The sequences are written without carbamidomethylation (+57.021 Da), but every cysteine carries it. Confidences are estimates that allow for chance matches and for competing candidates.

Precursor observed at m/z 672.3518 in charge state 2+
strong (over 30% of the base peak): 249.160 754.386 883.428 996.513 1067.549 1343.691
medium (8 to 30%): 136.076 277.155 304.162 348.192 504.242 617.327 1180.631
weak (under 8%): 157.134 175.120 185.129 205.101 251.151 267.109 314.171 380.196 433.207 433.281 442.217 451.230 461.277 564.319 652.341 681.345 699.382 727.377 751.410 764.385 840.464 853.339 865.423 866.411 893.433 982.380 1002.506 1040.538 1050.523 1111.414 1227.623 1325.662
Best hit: YIALEHIAEER
Confidence: 99%
Mods: none | Formula: C60H94N16O19 | Theoretical neutral mass: 1342.6881 Da | Mass error: +0.7 ppm | Backbone bonds with an ion: 10 of 10 | Protein match: Transcription elongation regulator 1 isoform X1 (LOC113507925, A0A7E5X0I1) | Residues the ladder does not order: none
Peak assignments: y1 at 175.120; y2 at 304.162; y3 at 433.207; y4 at 504.242; y5 at 617.327; y6 at 754.386; y7 at 883.428; y7^2+ at 442.217; y8 at 996.513; y9 at 1067.549; y10 at 1180.631; b2 at 277.155; b3 at 348.192; b4 at 461.277; b6 at 727.377; b7 at 840.464; b9 at 1040.538; y7-H2O at 865.423; y9-NH3 at 1050.523; a2 at 249.160; a4 at 433.281; a6 at 699.382; precursor at 1343.691; IA-CO internal at 157.134; IA internal at 185.129; HI internal at 251.151; EH internal at 267.109; ALE internal at 314.171; LEH internal at 380.196; ALEH internal at 451.230; immonium Y at 136.076

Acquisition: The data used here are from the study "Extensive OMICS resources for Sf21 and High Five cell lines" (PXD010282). Species listed for the study: Spodoptera frugiperda and Trichoplusia ni. Recorded for this sample: strain: High Five; material: cells; extract: tryptic peptides, high pH reversed-phase prefractionated; method: MaxQuant Andromeda peak list, HCD FTMS. The sample was digested using trypsin. Fragment m/z values are singly charged equivalents where a charge could be assigned, and as recorded otherwise.